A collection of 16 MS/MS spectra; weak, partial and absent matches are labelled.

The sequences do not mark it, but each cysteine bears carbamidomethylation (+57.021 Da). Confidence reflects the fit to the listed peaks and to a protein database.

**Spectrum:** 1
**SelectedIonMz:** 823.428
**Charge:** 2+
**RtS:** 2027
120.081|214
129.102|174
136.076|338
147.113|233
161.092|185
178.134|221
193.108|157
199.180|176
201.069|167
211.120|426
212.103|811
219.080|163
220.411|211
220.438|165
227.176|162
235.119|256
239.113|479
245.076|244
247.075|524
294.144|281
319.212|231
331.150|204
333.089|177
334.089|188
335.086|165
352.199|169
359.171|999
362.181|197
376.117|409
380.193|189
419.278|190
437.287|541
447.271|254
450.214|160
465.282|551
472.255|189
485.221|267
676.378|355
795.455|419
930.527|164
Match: MDELNINDGATVLLK - 0.90
Elemental formula: C70H120N18O25S
Species: Plasmodium falciparum
Observed mass: 1644.841 Da
Peaks accounted for: 147.113 = y1 +K; 930.527 = y9; 247.075 = b2 +MD; 376.117 = b3 +E; 129.102 = y1-H2O; 219.080 = a2

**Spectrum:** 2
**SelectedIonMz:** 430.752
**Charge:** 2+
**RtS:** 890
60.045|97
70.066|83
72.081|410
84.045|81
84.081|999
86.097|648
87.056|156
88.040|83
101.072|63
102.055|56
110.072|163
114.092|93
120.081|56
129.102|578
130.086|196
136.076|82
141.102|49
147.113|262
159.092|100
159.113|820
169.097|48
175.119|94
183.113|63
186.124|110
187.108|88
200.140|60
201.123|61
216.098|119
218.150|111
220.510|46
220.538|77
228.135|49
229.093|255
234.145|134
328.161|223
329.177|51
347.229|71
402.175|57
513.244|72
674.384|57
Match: KWTNIAK - 0.90
Elemental formula: C40H65N11O10
Species: Plasmodium falciparum
Observed mass: 859.489 Da
Peaks accounted for: 147.113 = y1 +K; 218.150 = y2 +A; 129.102 = y1-H2O; 130.086 = y1-NH3; 200.140 = y2-H2O; 201.123 = y2-NH3; 513.244 = b4-NH3; 402.175 = internal WTN; 84.081 = Imm-K-NH3; 86.097 = Imm-L/I; 87.056 = Imm-N; 159.092 = Imm-W

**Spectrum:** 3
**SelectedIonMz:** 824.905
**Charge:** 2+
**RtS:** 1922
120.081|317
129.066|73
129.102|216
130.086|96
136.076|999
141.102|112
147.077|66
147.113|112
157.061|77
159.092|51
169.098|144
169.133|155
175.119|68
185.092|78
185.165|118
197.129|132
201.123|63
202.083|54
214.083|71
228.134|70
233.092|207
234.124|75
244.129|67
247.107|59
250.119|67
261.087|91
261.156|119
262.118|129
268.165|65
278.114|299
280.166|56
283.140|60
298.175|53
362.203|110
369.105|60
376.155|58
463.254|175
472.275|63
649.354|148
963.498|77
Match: YNFNFSNISVTTNK - 0.99
Elemental formula: C74H109N19O24
Species: Plasmodium falciparum
Observed mass: 1647.795 Da
Peaks accounted for: 147.113 = y1 +K; 261.156 = y2 +N; 362.203 = y3 +T; 463.254 = y4 +T; 649.354 = y6 +SV; 963.498 = y9 +SNI; 278.114 = b2 +YN; 129.102 = y1-H2O; 130.086 = y1-NH3; 244.129 = y2-NH3; 261.087 = b2-NH3; 250.119 = a2; 201.123 = internal IS; 202.083 = internal SN; 228.134 = internal NI; 234.124 = internal NF-CO; 262.118 = internal NF; 120.081 = Imm-F; 136.076 = Imm-Y

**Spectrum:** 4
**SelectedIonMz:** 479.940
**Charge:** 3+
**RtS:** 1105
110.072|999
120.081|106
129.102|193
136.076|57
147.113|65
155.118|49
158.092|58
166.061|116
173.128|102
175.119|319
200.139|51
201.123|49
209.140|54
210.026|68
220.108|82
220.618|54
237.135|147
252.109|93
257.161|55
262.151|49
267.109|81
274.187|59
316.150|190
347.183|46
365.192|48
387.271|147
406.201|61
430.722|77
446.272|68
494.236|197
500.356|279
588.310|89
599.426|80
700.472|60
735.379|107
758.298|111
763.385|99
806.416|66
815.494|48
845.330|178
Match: VHEEKDTVLLVR - 0.99
Elemental formula: C63H108N18O20
Species: Plasmodium falciparum
Observed mass: 1436.798 Da
Peaks accounted for: 175.119 = y1 +R; 274.187 = y2 +V; 387.271 = y3 +L; 500.356 = y4 +L; 599.426 = y5 +V; 700.472 = y6 +T; 815.494 = y7 +D; 237.135 = b2 +VH; 158.092 = y1-NH3; 257.161 = y2-NH3; 209.140 = a2; 173.128 = internal TV-CO; 201.123 = internal TV; 267.109 = internal HE; 316.150 = internal DTV; 110.072 = Imm-H

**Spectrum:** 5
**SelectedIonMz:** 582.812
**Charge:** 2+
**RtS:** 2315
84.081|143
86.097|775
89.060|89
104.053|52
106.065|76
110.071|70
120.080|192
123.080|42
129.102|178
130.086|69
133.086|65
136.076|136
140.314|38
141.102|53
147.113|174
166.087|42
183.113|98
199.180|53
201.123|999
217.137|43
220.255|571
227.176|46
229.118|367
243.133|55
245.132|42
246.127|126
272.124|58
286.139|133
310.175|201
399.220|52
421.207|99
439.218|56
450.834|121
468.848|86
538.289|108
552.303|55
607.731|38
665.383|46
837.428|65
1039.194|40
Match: DLVGDLLEYK - 0.99
Elemental formula: C53H85N11O18
Species: Plasmodium falciparum
Observed mass: 1163.609 Da
Peaks accounted for: 147.113 = y1 +K; 310.175 = y2 +Y; 439.218 = y3 +E; 552.303 = y4 +L; 665.383 = y5 +L; 837.428 = y7 +GD; 229.118 = b2 +DL; 129.102 = y1-H2O; 130.086 = y1-NH3; 421.207 = y3-H2O; 201.123 = a2; 199.180 = internal LL-CO; 227.176 = internal LL; 243.133 = internal LE; 272.124 = internal VGD; 286.139 = internal GDL; 84.081 = Imm-K-NH3; 86.097 = Imm-L/I; 136.076 = Imm-Y

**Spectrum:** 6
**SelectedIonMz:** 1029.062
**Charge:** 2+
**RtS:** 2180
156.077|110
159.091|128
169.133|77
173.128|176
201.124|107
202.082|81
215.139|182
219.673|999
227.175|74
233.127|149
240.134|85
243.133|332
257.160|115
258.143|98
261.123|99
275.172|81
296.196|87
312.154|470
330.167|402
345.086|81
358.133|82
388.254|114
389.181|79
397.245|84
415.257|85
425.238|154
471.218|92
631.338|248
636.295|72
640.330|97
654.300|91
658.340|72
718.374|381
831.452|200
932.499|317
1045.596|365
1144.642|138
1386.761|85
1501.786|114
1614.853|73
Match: IESILDNQVLTLSGGELQK - 0.99
Elemental formula: C89H153N23O32
Species: Plasmodium falciparum
Observed mass: 2056.109 Da
Peaks accounted for: 275.172 = y2 +QK; 388.254 = y3 +L; 631.338 = y6 +GGE; 718.374 = y7 +S; 831.452 = y8 +L; 932.499 = y9 +T; 1045.596 = y10 +L; 1144.642 = y11 +V; 1386.761 = y13 +NQ; 1501.786 = y14 +D; 1614.853 = y15 +L; 243.133 = b2 +IE; 330.167 = b3 +S; 257.160 = y2-H2O; 258.143 = y2-NH3; 312.154 = b3-H2O; 425.238 = b4-H2O; 215.139 = a2; 173.128 = internal SI-CO; 201.124 = internal SI; 202.082 = internal SGG; 227.175 = internal IL; 358.133 = internal DNQ; 415.257 = internal LTLS; 471.218 = internal LDNQ

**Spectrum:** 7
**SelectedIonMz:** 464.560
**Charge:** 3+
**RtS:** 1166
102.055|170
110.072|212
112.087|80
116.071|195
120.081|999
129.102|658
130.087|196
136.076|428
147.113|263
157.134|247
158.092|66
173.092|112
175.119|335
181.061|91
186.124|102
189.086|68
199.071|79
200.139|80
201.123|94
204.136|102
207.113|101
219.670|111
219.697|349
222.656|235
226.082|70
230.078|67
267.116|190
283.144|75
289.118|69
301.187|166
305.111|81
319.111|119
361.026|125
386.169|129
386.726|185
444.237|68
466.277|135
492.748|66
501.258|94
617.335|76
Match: ENFNDNVDLRR - 0.99
Elemental formula: C57H90N20O21
Species: Plasmodium falciparum
Observed mass: 1390.658 Da
Peaks accounted for: 175.119 = y1 +R; 222.656 = y3²⁺ +LR; 386.726 = y6²⁺ +NVD; 444.237 = y7²⁺ +D; 501.258 = y8²⁺ +N; 158.092 = y1-NH3; 492.748 = y8-NH3²⁺; 226.082 = b2-H2O; 102.055 = a1; 112.087 = Imm-R-NH3; 120.081 = Imm-F

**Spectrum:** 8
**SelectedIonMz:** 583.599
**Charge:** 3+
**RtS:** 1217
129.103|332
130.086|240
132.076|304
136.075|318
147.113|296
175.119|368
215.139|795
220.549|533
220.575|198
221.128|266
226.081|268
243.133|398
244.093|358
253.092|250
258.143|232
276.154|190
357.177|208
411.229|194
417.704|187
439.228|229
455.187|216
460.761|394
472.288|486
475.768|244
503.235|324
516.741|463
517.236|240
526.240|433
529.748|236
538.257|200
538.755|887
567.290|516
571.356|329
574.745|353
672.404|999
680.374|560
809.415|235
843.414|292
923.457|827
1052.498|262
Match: NQTYHDFPNNEIEK - 0.60 / other - 0.40
Observed mass: 1747.775 Da
Peaks accounted for: 147.113 = y1 +K; 276.154 = y2 +E; 843.414 = y7; 129.103 = y1-H2O; 130.086 = y1-NH3; 258.143 = y2-H2O; 226.081 = b2-NH3; 136.075 = Imm-Y

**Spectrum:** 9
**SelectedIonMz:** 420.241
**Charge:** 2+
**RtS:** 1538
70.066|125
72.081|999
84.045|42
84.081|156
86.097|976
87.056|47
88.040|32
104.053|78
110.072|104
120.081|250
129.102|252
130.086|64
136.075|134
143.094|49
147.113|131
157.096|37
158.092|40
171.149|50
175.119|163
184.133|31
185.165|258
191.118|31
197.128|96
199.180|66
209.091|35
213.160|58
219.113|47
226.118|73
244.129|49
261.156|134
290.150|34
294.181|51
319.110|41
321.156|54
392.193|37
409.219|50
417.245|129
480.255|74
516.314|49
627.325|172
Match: VLFAAYR - 0.98
Elemental formula: C41H62N10O9
Species: Plasmodium falciparum
Observed mass: 838.467 Da
Peaks accounted for: 175.119 = y1 +R; 409.219 = y3 +AY; 480.255 = y4 +A; 627.325 = y5 +F; 213.160 = b2 +VL; 158.092 = y1-NH3; 321.156 = y2-NH3; 392.193 = y3-NH3; 185.165 = a2; 191.118 = internal FA-CO; 219.113 = internal FA; 290.150 = internal FAA; 72.081 = Imm-V; 86.097 = Imm-L/I; 120.081 = Imm-F; 136.075 = Imm-Y

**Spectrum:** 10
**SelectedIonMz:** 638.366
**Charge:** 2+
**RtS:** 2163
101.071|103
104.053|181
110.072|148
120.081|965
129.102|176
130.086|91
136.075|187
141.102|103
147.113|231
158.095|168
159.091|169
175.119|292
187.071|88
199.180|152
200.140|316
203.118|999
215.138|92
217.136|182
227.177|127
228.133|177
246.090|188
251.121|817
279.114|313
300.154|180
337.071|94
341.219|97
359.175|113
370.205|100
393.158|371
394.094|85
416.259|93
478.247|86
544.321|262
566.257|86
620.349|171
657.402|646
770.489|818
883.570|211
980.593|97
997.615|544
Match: FMNILIQQLR - 0.99
Elemental formula: C58H98N16O14S
Species: Plasmodium falciparum
Observed mass: 1274.717 Da
Peaks accounted for: 175.119 = y1 +R; 416.259 = y3 +QL; 544.321 = y4 +Q; 657.402 = y5 +I; 770.489 = y6 +L; 883.570 = y7 +I; 997.615 = y8 +N; 279.114 = b2 +FM; 393.158 = b3 +N; 158.095 = y1-NH3; 980.593 = y8-NH3; 251.121 = a2; 199.180 = internal IL-CO; 200.140 = internal NI-CO; 227.177 = internal IL; 228.133 = internal NI; 246.090 = internal MN; 341.219 = internal NIL; 359.175 = internal MNI; 370.205 = internal IQQ; 101.071 = Imm-Q; 104.053 = Imm-M; 120.081 = Imm-F

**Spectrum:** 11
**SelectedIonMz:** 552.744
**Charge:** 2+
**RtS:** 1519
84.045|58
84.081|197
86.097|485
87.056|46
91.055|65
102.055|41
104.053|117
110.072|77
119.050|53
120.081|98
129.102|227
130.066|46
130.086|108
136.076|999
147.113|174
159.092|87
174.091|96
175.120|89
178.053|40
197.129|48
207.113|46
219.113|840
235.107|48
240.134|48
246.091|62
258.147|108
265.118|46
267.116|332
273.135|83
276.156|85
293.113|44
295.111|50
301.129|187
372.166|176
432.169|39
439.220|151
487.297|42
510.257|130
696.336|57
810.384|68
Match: YMNWAYEK - 0.99
Elemental formula: C52H69N11O14S
Species: Plasmodium falciparum
Observed mass: 1103.473 Da
Peaks accounted for: 147.113 = y1 +K; 276.156 = y2 +E; 439.220 = y3 +Y; 510.257 = y4 +A; 696.336 = y5 +W; 810.384 = y6 +N; 295.111 = b2 +YM; 129.102 = y1-H2O; 130.086 = y1-NH3; 258.147 = y2-H2O; 267.116 = a2; 207.113 = internal AY-CO; 235.107 = internal AY; 246.091 = internal MN; 265.118 = internal YE-CO; 273.135 = internal NW-CO; 293.113 = internal YE; 301.129 = internal NW; 372.166 = internal NWA; 432.169 = internal MNW; 84.045 = Imm-E-H2O; 84.081 = Imm-K-NH3; 87.056 = Imm-N; 102.055 = Imm-E; 104.053 = Imm-M; 136.076 = Imm-Y; 159.092 = Imm-W

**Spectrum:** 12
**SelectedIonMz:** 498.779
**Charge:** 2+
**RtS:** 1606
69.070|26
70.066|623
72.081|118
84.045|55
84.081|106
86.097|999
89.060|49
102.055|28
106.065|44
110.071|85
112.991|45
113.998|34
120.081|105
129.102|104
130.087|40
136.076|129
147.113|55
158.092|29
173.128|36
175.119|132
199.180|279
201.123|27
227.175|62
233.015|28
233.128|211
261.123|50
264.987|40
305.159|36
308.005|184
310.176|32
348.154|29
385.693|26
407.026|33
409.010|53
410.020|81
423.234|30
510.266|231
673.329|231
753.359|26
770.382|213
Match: ILPYSTFR - 0.99
Elemental formula: C48H73N11O12
Species: Plasmodium falciparum
Observed mass: 995.543 Da
Peaks accounted for: 175.119 = y1 +R; 423.234 = y3 +TF; 510.266 = y4 +S; 673.329 = y5 +Y; 770.382 = y6 +P; 385.693 = y6²⁺; 227.175 = b2 +IL; 158.092 = y1-NH3; 305.159 = y2-NH3; 753.359 = y6-NH3; 199.180 = a2; 233.128 = internal PY-CO; 261.123 = internal PY; 348.154 = internal PYS; 70.066 = Imm-P; 86.097 = Imm-L/I; 120.081 = Imm-F; 136.076 = Imm-Y

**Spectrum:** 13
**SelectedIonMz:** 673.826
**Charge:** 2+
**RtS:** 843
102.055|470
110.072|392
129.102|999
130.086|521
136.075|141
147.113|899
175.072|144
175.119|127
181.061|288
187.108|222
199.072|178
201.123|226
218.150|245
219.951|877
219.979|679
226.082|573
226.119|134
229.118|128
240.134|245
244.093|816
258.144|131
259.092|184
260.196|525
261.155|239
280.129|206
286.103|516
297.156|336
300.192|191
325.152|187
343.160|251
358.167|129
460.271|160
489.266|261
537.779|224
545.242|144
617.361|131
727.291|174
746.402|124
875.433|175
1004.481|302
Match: ENVEEEKNDIK - 0.99
Elemental formula: C55H91N15O24
Species: Plasmodium falciparum
Observed mass: 1345.637 Da
Peaks accounted for: 147.113 = y1 +K; 260.196 = y2 +I; 489.266 = y4 +ND; 617.361 = y5 +K; 746.402 = y6 +E; 1004.481 = y8 +EE; 244.093 = b2 +EN; 343.160 = b3 +V; 129.102 = y1-H2O; 130.086 = y1-NH3; 226.082 = b2-H2O; 325.152 = b3-H2O; 102.055 = a1; 201.123 = internal VE-CO; 229.118 = internal VE; 240.134 = internal EK-H2O; 258.144 = internal EK; 259.092 = internal EE

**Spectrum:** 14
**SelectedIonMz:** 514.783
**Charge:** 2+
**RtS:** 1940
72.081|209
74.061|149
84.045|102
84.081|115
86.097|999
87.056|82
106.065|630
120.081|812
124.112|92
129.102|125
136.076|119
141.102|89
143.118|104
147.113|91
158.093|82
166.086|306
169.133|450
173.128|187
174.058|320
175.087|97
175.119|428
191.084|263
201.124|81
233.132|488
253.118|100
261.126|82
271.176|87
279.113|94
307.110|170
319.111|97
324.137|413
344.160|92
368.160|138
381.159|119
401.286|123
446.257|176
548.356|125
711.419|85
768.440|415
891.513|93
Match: M[Oxidation]IGYFLIR - 0.99
Elemental formula: C49H77N11O11S
Species: Plasmodium falciparum
Observed mass: 1027.551 Da
Peaks accounted for: 175.119 = y1 +R; 401.286 = y3 +LI; 548.356 = y4 +F; 711.419 = y5 +Y; 768.440 = y6 +G; 261.126 = b2 +M[Oxidation]I; 158.093 = y1-NH3; 271.176 = y2-NH3; 233.132 = a2; 368.160 = internal GYF; 86.097 = Imm-L/I; 120.081 = Imm-F; 136.076 = Imm-Y

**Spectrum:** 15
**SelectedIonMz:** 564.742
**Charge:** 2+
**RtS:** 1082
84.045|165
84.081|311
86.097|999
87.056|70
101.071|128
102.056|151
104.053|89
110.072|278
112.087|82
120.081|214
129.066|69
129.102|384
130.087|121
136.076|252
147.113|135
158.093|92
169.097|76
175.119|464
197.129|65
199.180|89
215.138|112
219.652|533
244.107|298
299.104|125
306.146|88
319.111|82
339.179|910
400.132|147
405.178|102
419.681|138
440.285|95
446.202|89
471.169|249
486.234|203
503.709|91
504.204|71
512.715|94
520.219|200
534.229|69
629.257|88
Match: IEQEMCYR - 0.90
Elemental formula: C46H73N13O16S2
Species: Plasmodium falciparum
Observed mass: 1127.469 Da
Peaks accounted for: 175.119 = y1 +R; 629.257 = y4 +MCY; 158.093 = y1-NH3; 215.138 = a2; 84.045 = Imm-E-H2O; 86.097 = Imm-L/I; 101.071 = Imm-Q; 102.056 = Imm-E; 104.053 = Imm-M; 112.087 = Imm-R-NH3; 136.076 = Imm-Y

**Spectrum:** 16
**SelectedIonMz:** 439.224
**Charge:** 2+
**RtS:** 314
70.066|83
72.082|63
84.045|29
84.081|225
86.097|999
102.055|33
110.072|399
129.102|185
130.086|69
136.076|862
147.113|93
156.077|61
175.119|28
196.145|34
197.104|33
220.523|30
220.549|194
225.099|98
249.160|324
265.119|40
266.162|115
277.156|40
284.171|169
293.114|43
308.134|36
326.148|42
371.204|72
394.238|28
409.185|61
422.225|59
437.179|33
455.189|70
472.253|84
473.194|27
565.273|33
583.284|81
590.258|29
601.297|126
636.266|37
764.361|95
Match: LYETSHK - 0.99
Elemental formula: C39H60N10O13
Species: Plasmodium falciparum
Observed mass: 876.433 Da
Peaks accounted for: 147.113 = y1 +K; 284.171 = y2 +H; 371.204 = y3 +S; 472.253 = y4 +T; 601.297 = y5 +E; 764.361 = y6 +Y; 277.156 = b2 +LY; 129.102 = y1-H2O; 130.086 = y1-NH3; 266.162 = y2-H2O; 583.284 = y5-H2O; 249.160 = a2; 197.104 = internal SH-CO; 225.099 = internal SH; 265.119 = internal YE-CO; 293.114 = internal YE; 308.134 = internal TSH-H2O; 326.148 = internal TSH; 455.189 = internal ETSH; 84.045 = Imm-E-H2O; 84.081 = Imm-K-NH3; 86.097 = Imm-L/I; 102.055 = Imm-E; 110.072 = Imm-H; 136.076 = Imm-Y

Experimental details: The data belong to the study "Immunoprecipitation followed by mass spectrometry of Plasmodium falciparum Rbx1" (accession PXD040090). The sample originates from Plasmodium falciparum 3D7. Conditions of this sample: genotype: episomal PfRbx1-myc expression; treatment: Myc-Trap immunoprecipitation; extract: anti-Myc immunoprecipitate eluate. The digest was prepared with trypsin. Spectra were recorded on Q Exactive HF using HCD fragmentation.